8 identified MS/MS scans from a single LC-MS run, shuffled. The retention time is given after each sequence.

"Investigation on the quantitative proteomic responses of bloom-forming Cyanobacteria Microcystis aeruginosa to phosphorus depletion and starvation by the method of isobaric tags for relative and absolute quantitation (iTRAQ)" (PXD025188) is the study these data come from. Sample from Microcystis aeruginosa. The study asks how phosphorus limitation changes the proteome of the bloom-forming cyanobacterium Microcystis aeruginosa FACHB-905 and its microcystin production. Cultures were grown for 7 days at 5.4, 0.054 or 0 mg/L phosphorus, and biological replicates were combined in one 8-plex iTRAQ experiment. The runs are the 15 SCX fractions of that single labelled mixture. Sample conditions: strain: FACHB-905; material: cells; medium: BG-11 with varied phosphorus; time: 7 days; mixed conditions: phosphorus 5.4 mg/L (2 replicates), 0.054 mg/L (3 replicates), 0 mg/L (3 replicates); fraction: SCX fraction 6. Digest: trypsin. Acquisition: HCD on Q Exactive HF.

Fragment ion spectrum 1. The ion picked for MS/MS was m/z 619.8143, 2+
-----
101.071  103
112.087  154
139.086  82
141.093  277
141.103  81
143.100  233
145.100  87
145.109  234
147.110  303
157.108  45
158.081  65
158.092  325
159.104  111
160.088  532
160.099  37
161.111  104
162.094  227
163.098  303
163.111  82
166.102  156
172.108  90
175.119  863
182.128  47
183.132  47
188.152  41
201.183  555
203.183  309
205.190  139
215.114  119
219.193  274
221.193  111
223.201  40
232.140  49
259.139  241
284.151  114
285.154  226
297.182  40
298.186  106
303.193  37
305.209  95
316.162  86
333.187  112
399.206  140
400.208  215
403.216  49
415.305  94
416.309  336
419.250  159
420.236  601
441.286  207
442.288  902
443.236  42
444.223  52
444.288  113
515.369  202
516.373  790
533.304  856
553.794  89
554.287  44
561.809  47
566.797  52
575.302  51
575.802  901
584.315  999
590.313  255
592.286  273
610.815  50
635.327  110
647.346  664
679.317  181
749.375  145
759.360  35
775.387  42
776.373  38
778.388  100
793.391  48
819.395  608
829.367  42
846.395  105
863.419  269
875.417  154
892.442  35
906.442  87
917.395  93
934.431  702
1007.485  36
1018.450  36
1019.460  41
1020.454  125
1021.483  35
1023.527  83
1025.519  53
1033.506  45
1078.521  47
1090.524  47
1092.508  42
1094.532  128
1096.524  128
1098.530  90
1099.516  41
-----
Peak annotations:
  175.12 y1 +R
  232.14 y2 +G
  333.19 y3 +T
  647.35 y6 +SVQ
  819.40 y8 +GD
  420.24 b1 +[iTRAQ8plex]-D
  592.29 b3 +GD
  679.32 b4 +S
  778.39 b5 +V
  906.44 b6 +Q
  1007.49 b7 +T
  157.11 y1-H2O
  158.09 y1-NH3
  215.11 y2-NH3
  316.16 y3-NH3
  443.24 y4-H2O
  444.22 y4-NH3
  610.82 precursor-H2O^2+
  101.07 Q immonium
  112.09 R-NH3 immonium
  305.21 cleaved tag
Possible identities:
- [iTRAQ8plex]-DGDSVQTGR (confident, 99%)
RT: 11.8 min

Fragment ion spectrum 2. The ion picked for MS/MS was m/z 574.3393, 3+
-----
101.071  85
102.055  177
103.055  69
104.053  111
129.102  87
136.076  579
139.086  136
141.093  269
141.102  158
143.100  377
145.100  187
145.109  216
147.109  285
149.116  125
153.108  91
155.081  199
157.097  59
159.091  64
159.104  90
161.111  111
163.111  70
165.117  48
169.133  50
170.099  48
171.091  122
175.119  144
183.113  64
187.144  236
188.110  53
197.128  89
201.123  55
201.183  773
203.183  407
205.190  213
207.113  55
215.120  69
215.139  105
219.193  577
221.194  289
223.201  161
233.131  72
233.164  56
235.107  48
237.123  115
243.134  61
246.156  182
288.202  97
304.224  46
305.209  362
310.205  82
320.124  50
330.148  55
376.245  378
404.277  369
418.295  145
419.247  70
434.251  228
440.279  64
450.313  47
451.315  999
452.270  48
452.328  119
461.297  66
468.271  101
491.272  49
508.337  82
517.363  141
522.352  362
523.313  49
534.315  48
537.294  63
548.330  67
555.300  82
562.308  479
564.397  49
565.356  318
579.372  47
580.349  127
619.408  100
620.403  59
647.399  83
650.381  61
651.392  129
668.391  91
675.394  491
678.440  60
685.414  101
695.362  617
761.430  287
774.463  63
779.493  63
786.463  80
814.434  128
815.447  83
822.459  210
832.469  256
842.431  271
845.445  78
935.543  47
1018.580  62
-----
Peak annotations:
  451.32 y1 +K[iTRAQ8plex]
  522.35 y2 +A
  685.41 y3 +Y
  786.46 y4 +T
  580.35 y7^2+ +LFL
  434.25 b1 +[iTRAQ8plex]-E
  562.31 b2 +Q
  675.39 b3 +L
  822.46 b4 +F
  935.54 b5 +L
  668.39 y3-NH3
  1018.58 b6-H2O
  534.32 a2
  647.40 a3
  101.07 Q immonium
  102.06 E immonium
  136.08 Y immonium
  305.21 cleaved tag
Possible identities:
- [iTRAQ8plex]-EQLFLTYAK[iTRAQ8plex] (confident, 99%)
RT: 34.8 min

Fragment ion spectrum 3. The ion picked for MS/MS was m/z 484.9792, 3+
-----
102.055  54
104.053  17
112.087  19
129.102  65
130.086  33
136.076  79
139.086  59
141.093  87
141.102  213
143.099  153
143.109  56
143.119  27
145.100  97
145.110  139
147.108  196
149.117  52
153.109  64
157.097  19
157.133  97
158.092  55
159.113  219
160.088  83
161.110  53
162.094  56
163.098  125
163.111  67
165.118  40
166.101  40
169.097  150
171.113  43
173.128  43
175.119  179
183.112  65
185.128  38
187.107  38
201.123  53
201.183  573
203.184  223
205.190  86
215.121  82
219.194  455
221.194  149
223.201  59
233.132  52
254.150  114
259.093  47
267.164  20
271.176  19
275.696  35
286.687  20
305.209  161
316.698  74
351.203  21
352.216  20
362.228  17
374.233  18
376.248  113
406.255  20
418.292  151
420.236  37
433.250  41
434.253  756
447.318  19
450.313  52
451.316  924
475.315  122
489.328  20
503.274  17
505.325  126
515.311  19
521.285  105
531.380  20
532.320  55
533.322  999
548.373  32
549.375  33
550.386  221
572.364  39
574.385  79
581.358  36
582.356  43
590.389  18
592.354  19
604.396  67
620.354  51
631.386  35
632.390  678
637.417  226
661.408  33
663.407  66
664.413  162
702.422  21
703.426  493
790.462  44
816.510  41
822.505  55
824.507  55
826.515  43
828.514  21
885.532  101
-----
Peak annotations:
  451.32 y1 +K[iTRAQ8plex]
  550.39 y2 +V
  275.70 y2^2+
  637.42 y3 +S
  434.25 b1 +[iTRAQ8plex]-E
  533.32 b2 +V
  632.39 b3 +V
  703.43 b4 +A
  816.51 b5 +L
  515.31 b2-H2O
  885.53 b6-H2O
  406.26 a1
  505.33 a2
  604.40 a3
  143.12 internal-VA-CO
  157.13 internal-AL-CO
  159.11 internal-SV-CO
  169.10 internal-SV-H2O
  171.11 internal-VA
  173.13 internal-LS-CO
  183.11 internal-LS-H2O
  185.13 internal-AL
  187.11 internal-SV
  201.12 internal-LS
  102.06 E immonium
  305.21 cleaved tag
Possible identities:
- [iTRAQ8plex]-EVVALSVK[iTRAQ8plex] (confident, 99%)
RT: 24.5 min

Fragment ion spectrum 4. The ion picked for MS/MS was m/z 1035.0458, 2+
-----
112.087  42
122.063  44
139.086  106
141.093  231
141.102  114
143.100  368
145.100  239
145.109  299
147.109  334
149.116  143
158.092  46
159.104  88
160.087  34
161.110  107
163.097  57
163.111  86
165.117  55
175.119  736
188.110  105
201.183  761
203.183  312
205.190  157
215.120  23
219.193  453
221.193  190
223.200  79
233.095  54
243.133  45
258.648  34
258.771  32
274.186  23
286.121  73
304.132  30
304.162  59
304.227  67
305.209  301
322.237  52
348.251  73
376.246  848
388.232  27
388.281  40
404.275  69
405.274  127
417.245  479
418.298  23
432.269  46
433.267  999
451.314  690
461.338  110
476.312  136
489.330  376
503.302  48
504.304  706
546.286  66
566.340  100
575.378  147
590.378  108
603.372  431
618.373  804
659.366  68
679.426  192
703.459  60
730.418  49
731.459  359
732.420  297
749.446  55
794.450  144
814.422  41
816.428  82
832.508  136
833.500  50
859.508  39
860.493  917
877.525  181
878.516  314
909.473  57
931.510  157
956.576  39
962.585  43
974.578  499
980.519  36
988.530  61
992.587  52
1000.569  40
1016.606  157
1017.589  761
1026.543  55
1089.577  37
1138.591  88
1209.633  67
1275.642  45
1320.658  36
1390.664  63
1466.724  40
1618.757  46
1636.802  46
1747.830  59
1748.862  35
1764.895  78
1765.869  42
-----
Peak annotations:
  451.31 y1 +K[iTRAQ8plex]
  566.34 y2 +D
  679.43 y3 +L
  794.45 y4 +D
  909.47 y5 +D
  980.52 y6 +A
  1138.59 y8 +GT
  1209.63 y9 +A
  1466.72 y11 +EQ
  1636.80 y13 +AV
  433.27 b1 +[iTRAQ8plex]-Q
  504.30 b2 +A
  603.37 b3 +V
  732.42 b4 +E
  931.51 b6 +QA
  988.53 b7 +G
  1089.58 b8 +T
  1275.64 b10 +AD
  1390.66 b11 +D
  1618.76 b13 +LD
  1320.66 y10-NH3
  405.27 a1
  476.31 a2
  575.38 a3
  1026.54 precursor-NH3^2+
  305.21 cleaved tag
Possible identities:
- [iTRAQ8plex]-QAVEQAGTADDLDK[iTRAQ8plex] (confident, 99%)
RT: 20.5 min

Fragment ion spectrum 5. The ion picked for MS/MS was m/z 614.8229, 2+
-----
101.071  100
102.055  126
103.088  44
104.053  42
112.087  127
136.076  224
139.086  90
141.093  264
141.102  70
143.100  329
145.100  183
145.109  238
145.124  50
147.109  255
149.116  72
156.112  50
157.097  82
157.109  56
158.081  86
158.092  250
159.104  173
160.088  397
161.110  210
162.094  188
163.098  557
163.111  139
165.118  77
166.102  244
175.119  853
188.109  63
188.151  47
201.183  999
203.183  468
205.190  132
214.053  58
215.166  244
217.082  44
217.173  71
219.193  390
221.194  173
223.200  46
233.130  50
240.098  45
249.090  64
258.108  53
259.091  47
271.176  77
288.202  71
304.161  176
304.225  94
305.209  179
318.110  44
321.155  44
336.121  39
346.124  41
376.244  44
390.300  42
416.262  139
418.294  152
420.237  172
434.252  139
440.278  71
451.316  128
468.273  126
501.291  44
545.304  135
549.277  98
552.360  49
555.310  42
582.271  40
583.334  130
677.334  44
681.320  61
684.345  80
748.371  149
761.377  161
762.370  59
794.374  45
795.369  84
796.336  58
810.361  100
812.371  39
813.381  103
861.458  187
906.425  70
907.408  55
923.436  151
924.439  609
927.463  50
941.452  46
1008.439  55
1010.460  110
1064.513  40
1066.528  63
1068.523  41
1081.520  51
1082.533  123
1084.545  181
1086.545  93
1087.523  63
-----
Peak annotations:
  175.12 y1 +R
  288.20 y2 +L
  416.26 y3 +Q
  545.30 y4 +E
  761.38 y6 +SE
  468.27 b1 +[iTRAQ8plex]-Y
  555.31 b2 +S
  684.35 b3 +E
  941.45 b5 +EQ
  157.11 y1-H2O
  158.09 y1-NH3
  271.18 y2-NH3
  923.44 b5-H2O
  440.28 a1
  346.12 internal-SEE
  101.07 Q immonium
  102.06 E immonium
  112.09 R-NH3 immonium
  136.08 Y immonium
Possible identities:
- [iTRAQ8plex]-YSEEQLR (confident, 99%)
RT: 17.0 min

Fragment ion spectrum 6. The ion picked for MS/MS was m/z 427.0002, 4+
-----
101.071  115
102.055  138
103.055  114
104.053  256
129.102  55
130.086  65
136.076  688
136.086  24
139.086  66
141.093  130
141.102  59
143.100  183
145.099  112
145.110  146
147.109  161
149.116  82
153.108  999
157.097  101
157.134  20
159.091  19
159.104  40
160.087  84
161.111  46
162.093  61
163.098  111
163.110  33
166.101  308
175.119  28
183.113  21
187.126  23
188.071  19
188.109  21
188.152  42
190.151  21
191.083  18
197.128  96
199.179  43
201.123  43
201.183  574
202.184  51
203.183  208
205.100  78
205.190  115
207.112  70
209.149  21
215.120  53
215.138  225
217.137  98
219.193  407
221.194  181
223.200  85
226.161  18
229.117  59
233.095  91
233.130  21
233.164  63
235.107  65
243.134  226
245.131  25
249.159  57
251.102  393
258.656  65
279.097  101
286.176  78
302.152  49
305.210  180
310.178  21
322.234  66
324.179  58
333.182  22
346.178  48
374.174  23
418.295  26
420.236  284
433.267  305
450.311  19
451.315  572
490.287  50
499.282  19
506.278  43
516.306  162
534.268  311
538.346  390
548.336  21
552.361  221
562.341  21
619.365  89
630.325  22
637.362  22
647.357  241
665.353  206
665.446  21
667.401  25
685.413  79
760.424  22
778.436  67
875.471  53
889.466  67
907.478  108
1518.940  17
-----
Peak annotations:
  451.32 y1 +K[iTRAQ8plex]
  226.16 y1^2+
  538.35 y2 +S
  685.41 y3 +F
  433.27 b1 +[iTRAQ8plex]-Q
  665.35 b3 +TM
  778.44 b4 +L
  907.48 b5 +E
  667.40 y3-H2O
  516.31 b2-H2O
  760.42 b4-H2O
  889.47 b5-H2O
  637.36 a3
  346.18 internal-TML
  374.17 internal-MLE
  101.07 Q immonium
  102.06 E immonium
  104.05 M immonium
  305.21 cleaved tag
Possible identities:
- [iTRAQ8plex]-QTMLEIFSK[iTRAQ8plex] (confident, 99%)
RT: 38.1 min

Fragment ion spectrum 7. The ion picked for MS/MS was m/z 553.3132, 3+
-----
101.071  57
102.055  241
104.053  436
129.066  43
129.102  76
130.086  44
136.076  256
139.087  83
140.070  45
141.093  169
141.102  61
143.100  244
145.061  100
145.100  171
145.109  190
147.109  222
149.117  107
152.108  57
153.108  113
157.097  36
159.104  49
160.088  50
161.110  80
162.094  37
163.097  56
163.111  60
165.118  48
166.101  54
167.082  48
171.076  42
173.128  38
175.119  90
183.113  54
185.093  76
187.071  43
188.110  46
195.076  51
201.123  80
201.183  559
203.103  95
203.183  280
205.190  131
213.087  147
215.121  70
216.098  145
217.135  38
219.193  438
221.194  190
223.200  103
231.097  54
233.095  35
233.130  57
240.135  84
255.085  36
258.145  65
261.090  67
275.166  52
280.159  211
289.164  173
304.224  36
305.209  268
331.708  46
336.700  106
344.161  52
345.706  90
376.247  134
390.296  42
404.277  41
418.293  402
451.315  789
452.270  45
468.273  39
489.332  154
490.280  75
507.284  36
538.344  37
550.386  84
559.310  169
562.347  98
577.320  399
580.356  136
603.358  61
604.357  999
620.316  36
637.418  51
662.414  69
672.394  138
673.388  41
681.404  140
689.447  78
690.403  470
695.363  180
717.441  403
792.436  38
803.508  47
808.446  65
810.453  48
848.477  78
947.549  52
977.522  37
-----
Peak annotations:
  451.32 y1 +K[iTRAQ8plex]
  580.36 y2 +E
  681.40 y3 +T
  810.45 y4 +E
  418.29 b1 +[iTRAQ8plex]-L
  489.33 b2 +A
  604.36 b3 +D
  717.44 b4 +L
  848.48 b5 +M
  977.52 b6 +E
  562.35 y2-H2O
  792.44 y4-H2O
  390.30 a1
  689.45 a4
  102.06 E immonium
  104.05 M immonium
  305.21 cleaved tag
Possible identities:
- [iTRAQ8plex]-LADLMETEK[iTRAQ8plex] (confident, 99%)
RT: 33.6 min

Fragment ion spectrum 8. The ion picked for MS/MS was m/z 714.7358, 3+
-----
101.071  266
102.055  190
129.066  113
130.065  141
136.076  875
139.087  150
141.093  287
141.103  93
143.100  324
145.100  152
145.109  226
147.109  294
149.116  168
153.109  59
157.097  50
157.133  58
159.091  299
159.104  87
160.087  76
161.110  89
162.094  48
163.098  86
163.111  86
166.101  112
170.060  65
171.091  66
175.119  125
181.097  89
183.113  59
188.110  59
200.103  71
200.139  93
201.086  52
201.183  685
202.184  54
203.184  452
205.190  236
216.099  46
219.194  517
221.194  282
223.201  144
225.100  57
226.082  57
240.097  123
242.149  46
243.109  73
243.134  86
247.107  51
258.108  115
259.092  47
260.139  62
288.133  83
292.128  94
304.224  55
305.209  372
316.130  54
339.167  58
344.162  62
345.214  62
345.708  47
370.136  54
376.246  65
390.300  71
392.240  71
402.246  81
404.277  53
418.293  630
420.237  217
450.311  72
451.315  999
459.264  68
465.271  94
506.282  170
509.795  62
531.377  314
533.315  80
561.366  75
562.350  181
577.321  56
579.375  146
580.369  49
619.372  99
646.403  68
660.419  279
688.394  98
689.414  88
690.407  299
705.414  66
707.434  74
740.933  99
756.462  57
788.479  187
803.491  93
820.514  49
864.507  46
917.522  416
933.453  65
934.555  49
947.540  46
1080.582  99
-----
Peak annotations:
  451.32 y1 +K[iTRAQ8plex]
  579.38 y2 +Q
  707.43 y3 +Q
  820.51 y4 +L
  934.56 y5 +N
  418.29 b1 +[iTRAQ8plex]-I
  531.38 b2 +L
  660.42 b3 +E
  788.48 b4 +Q
  917.52 b5 +E
  1080.58 b6 +Y
  561.37 y2-H2O
  562.35 y2-NH3
  690.41 y3-NH3
  345.71 y3-NH3^2+
  803.49 y4-NH3
  402.25 y4-NH3^2+
  459.26 y5-NH3^2+
  390.30 a1
  101.07 Q immonium
  102.06 E immonium
  136.08 Y immonium
  305.21 cleaved tag
Possible identities:
- [iTRAQ8plex]-ILEQEYQNLQQK[iTRAQ8plex] (confident, 99%)
RT: 34.6 min